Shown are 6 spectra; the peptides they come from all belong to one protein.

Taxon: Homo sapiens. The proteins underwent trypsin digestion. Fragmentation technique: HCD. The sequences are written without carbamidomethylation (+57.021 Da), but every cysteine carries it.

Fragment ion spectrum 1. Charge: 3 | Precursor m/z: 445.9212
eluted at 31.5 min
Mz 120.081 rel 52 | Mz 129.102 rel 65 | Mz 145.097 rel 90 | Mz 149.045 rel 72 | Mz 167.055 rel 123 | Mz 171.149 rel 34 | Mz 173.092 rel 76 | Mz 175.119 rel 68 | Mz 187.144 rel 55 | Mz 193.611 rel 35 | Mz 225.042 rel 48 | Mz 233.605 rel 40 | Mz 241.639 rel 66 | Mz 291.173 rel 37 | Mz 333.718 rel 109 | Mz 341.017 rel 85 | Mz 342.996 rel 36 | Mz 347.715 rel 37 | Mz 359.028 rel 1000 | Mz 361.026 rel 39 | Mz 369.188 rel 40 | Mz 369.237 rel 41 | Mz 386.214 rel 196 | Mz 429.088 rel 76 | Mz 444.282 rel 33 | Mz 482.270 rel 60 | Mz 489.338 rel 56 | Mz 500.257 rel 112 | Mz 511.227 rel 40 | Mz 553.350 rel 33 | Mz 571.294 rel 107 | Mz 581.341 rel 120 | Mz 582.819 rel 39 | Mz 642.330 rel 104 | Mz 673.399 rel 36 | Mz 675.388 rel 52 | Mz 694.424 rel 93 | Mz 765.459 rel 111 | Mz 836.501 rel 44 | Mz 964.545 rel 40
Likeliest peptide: PLRDVLAANPNR
Confidence: 99%
Ions assigned:
y1: 175.119
y3(2+): 193.611
b4(2+): 241.639
b5(2+): 291.173
b6(2+): 347.715
y3-17: 369.188
y3: 386.214
b4: 482.270
y4: 500.257
y5: 571.294
b5: 581.341
y6: 642.330
b6: 694.424
b7: 765.459
b8: 836.501

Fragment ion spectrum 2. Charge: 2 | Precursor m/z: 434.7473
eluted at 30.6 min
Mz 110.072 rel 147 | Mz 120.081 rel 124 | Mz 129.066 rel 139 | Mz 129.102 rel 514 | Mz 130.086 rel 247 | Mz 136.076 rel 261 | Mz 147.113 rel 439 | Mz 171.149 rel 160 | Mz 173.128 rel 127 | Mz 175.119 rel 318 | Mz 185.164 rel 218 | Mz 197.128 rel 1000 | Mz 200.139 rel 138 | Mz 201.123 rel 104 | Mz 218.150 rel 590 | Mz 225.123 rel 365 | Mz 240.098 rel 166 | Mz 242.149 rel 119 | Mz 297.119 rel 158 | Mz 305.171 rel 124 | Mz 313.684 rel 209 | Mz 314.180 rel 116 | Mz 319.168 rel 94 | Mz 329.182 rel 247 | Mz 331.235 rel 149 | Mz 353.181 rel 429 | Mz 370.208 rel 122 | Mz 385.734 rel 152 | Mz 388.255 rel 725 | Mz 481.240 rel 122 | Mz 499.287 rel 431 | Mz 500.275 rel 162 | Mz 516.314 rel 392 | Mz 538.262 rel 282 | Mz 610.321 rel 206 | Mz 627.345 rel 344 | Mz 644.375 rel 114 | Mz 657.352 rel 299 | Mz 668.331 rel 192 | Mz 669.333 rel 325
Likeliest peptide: [Gln->pyro-Glu]-QLQQGLAK
Confidence: 99%
Ions assigned:
y1-18: 129.102
y1-17: 130.086
y1: 147.113
a2: 197.128
y2-18: 200.139
y2-17: 201.123
y2: 218.150
b2: 225.123
LQ internal: 242.149
y6-17(2+): 314.180
y3: 331.235
b3: 353.181
LQQ internal: 370.208
y4: 388.255
b4: 481.240
y5-17: 499.287
y5: 516.314
b5: 538.262
y6-17: 627.345
y6: 644.375

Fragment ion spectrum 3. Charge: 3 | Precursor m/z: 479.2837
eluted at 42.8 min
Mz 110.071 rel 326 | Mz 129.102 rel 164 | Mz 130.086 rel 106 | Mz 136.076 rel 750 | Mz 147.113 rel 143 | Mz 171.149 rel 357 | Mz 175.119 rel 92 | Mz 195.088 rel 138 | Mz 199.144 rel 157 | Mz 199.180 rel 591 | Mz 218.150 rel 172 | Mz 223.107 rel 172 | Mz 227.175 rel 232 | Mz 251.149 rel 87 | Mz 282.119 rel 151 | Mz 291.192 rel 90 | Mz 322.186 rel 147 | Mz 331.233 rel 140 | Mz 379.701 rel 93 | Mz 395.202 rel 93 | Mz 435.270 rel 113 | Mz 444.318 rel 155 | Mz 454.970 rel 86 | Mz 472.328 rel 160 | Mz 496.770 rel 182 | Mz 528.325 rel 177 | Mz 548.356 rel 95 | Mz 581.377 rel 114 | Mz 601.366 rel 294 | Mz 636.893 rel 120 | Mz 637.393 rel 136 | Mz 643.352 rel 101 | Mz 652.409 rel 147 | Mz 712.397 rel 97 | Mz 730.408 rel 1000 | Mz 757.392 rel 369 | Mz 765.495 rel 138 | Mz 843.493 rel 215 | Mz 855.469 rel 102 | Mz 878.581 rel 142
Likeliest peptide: YSGHLLLAHIIAK
Confidence: 99%
Ions assigned:
imm H: 110.071
y1-18: 129.102
y1-17: 130.086
imm Y: 136.076
y1: 147.113
y2: 218.150
a2: 223.107
SGH internal: 282.119
y5(2+): 291.192
LAH internal: 322.186
y3: 331.233
SGHL internal: 395.202
LLAH internal: 435.270
y4: 444.318
b9(2+): 496.770
y5: 581.377
y12(2+): 636.893
y12(2+) M+1: 637.393
y6: 652.409
y7: 765.495
b8: 855.469
y8: 878.581

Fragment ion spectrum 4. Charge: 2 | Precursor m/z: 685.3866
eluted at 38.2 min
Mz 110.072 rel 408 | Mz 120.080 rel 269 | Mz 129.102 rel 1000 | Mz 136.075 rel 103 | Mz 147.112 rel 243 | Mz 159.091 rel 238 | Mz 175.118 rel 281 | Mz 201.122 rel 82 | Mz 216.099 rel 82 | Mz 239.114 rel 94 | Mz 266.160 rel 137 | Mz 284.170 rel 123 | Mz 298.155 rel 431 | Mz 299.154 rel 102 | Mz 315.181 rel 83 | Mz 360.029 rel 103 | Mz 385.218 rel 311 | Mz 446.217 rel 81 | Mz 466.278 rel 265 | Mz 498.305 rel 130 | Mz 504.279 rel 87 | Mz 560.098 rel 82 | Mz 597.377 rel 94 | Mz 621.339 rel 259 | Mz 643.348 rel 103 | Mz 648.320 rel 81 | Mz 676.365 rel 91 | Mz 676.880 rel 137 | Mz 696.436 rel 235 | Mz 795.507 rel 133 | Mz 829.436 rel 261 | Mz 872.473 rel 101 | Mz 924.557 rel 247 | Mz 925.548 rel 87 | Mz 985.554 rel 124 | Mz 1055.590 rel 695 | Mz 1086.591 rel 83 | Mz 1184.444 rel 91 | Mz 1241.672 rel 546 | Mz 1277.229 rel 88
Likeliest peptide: KWMEVVVITHK
Confidence: 99%
Ions assigned:
imm H: 110.072
y1-18: 129.102
y1: 147.112
imm W: 159.091
TH internal: 239.114
y2-18: 266.160
y2: 284.170
b2-17: 298.155
b2: 315.181
y3: 385.218
b3: 446.217
y4: 498.305
y5: 597.377
y10(2+): 621.339
precursor-17(2+): 676.880
y6: 696.436
y7: 795.507
b7: 872.473
y8: 924.557
b8: 985.554
y9: 1055.590
b9: 1086.591
y10: 1241.672

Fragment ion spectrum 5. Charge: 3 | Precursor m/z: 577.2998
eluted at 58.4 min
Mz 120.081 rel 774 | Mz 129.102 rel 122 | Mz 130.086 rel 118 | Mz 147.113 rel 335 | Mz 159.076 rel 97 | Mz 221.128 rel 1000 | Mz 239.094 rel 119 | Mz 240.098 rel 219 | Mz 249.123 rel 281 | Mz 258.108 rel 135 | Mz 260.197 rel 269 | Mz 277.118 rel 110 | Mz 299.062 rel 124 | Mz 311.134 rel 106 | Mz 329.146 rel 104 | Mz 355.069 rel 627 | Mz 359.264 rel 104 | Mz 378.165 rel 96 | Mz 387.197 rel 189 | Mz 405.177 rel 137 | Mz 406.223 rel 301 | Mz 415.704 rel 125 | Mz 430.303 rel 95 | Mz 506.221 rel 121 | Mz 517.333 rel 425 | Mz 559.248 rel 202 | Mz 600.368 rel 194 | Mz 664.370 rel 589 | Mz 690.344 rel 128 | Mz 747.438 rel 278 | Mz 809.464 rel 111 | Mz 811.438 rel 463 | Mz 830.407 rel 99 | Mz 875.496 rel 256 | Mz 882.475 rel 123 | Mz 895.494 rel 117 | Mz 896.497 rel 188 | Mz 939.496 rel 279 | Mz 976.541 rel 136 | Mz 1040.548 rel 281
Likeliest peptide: TFEQALTGAFM[Oxidation]SAVIK
Confidence: 99%
Ions assigned:
imm F: 120.081
y1-18: 129.102
y1-17: 130.086
y1: 147.113
TG internal: 159.076
a2: 221.128
EQ-18 internal: 240.098
b2: 249.123
EQ internal: 258.108
y2: 260.197
FE internal: 277.118
EQA-18 internal: 311.134
EQA internal: 329.146
y3: 359.264
b3: 378.165
FEQ internal: 405.177
y7(2+): 406.223
y4: 430.303
b4: 506.221
y5: 517.333
b5-18: 559.248
y6-64: 600.368
y6: 664.370
b6: 690.344
y7-64: 747.438
y7: 811.438
b8-18: 830.407
y9-64: 875.496
y8: 882.475
y9: 939.496
y10-64: 976.541
y10: 1040.548

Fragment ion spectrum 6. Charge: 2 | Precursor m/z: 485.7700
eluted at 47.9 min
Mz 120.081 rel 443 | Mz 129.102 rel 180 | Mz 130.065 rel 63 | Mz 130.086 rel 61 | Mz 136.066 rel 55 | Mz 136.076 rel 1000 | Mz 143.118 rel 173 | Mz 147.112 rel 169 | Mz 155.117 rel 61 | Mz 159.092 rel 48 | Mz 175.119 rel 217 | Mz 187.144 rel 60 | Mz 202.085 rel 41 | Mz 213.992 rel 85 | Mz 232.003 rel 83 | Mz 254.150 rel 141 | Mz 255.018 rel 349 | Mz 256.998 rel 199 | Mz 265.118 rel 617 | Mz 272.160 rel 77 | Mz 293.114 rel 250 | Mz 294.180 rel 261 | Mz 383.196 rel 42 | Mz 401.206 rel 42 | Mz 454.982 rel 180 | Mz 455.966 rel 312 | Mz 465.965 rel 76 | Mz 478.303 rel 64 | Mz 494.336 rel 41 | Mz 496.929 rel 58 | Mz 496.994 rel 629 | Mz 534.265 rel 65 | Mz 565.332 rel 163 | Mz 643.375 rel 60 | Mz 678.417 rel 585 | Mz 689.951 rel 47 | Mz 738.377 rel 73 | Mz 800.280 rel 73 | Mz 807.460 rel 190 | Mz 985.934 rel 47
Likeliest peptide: YQ[Deamidated]LSAIFK
Confidence: 90%
Ions assigned:
imm F: 120.081
y1-18: 129.102
y1-17: 130.086
imm Y: 136.076
y1: 147.112
LSA-18 internal: 254.150
a2: 265.118
LSA internal: 272.160
b2: 293.114
y2: 294.180
y4: 478.303
y5: 565.332
y6: 678.417
y7: 807.460

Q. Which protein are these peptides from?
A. Transformation/transcription domain-associated protein (TRRAP, Q9Y4A5).